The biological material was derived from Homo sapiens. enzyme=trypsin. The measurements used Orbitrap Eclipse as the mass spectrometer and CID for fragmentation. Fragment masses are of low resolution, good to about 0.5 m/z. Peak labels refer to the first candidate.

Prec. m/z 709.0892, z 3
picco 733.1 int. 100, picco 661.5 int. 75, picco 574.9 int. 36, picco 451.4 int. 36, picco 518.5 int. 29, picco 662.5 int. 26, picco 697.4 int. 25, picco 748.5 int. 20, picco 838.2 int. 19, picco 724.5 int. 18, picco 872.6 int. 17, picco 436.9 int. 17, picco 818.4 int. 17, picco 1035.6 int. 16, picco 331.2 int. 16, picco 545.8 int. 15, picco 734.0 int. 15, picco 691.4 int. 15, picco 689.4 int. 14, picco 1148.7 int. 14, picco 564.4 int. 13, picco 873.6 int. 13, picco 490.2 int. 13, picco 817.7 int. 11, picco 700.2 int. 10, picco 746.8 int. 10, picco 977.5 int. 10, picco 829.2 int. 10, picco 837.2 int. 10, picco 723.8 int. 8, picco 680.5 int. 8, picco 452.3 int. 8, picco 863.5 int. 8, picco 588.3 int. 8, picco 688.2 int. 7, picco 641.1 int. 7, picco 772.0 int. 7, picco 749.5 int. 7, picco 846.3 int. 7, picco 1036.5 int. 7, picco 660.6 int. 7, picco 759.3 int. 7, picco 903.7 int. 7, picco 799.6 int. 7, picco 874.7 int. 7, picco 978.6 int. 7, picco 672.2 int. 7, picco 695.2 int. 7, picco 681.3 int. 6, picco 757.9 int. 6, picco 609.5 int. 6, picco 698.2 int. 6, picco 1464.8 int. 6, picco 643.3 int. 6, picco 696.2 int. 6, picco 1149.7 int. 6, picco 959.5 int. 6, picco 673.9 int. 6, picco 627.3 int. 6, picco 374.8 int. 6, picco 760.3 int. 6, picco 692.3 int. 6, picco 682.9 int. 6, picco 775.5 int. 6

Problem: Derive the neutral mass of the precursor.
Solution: The calculation (m/z − 1.00728) × 3 returns 2124.246 Da.

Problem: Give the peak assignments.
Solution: [(451.4, "y1 +K[+304.2071]"), (564.4, "y2 +L"), (661.5, "y3 +P"), (331.2, "y3++"), (748.5, "y4 +S"), (374.8, "y4++"), (863.5, "y5 +D"), (977.5, "y6 +N"), (545.8, "y7++ +L"), (627.3, "y8++ +Y"), (588.3, "b3 +[+304.2071]-GLI"), (872.6, "b6 +GNL"), (436.9, "b6++"), (1035.6, "b7 +Y"), (518.5, "b7++"), (1148.7, "b8 +L"), (574.9, "b8++"), (689.4, "b10++ +ND"), (1464.8, "b11 +S"), (733.1, "b11++"), (838.2, "b13++ +PL"), (959.5, "y6-H2O"), (680.5, "b10-H2O++"), (829.2, "b13-H2O++"), (452.3, "y1 M+1"), (662.5, "y3 M+1"), (749.5, "y4 M+1"), (978.6, "y6 M+1"), (1036.5, "b7 M+1"), (1149.7, "b8 M+1")]

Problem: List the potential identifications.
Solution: [+304.2071]-GLIGNLYLNDSPLK[+304.2071]
Confidence in the match: 99%
Alternative assignments: none

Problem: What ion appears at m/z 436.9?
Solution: The peak at m/z 436.9 is the ion b6++, which here means the first 6 residues (GLIGNL), charge 2+.

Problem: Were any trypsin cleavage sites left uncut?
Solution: The peptide contains none.

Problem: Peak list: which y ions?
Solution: y1, y2, y3, y4, y5, y6, y7 and y8.